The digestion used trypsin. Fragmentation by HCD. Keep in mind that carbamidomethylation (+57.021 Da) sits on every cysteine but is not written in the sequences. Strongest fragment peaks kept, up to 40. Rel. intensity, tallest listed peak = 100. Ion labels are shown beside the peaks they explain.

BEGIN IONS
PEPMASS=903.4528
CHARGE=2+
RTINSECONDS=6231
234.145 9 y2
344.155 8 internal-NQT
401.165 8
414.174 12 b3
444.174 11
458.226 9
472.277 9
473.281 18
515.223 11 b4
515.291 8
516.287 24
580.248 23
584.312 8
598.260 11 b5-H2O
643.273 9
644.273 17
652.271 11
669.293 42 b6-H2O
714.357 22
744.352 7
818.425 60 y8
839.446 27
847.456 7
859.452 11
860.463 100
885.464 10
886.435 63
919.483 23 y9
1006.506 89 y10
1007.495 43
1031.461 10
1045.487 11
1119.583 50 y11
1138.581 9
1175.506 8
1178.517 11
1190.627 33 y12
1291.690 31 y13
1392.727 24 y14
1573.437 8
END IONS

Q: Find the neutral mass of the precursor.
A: The neutral mass is 1804.891 Da, from (m/z − 1.00728) × 2.

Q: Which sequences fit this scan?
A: [Carbamyl]-QNQTTAISTPASSEISK
Estimated confidence: very strong
Also possible: -

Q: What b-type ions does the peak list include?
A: b3 and b4.